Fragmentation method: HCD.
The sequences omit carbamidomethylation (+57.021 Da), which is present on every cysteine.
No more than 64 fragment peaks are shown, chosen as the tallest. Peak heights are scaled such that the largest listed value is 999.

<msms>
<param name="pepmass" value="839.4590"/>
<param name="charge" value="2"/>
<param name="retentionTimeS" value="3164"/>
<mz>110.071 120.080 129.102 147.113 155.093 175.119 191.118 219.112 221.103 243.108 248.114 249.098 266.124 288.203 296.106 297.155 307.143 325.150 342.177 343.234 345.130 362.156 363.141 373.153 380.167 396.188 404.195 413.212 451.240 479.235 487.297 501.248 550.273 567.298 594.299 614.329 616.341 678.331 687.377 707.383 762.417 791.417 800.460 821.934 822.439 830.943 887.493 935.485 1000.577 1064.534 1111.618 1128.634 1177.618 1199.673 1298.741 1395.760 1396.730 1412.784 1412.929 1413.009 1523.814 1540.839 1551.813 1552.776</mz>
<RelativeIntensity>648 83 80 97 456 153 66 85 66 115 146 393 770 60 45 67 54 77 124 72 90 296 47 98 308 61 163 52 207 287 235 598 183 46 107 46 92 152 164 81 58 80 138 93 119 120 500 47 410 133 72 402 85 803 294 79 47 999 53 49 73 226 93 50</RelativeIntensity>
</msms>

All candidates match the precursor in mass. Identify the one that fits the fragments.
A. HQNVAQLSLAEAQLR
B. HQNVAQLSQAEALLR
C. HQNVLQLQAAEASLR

HQNVAQLSLAEAQLR, candidate A. The b and y ions that match come to 19 for A, 16 for B and 9 for C.

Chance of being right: 99%
Assigned peaks:
110.071  imm(H)
175.119  y(1)
243.108  internal-QN
248.114  b(2)-18
249.098  b(2)-17
266.124  b(2)
288.203  y(2)
342.177  internal-QNV
362.156  b(3)-18
363.141  b(3)-17
380.167  b(3)
413.212  internal-QNVA
451.240  a(4)
479.235  b(4)
487.297  y(4)
550.273  b(5)
616.341  y(5)
678.331  b(6)
687.377  y(6)
762.417  y(14)-17^2
791.417  b(7)
800.460  y(7)
830.943  prec-17^2
887.493  y(8)
1000.577  y(9)
1111.618  y(10)-17
1128.634  y(10)
1199.673  y(11)
1298.741  y(12)
1395.760  y(13)-17
1412.784  y(13)
1523.814  y(14)-17
1540.839  y(14)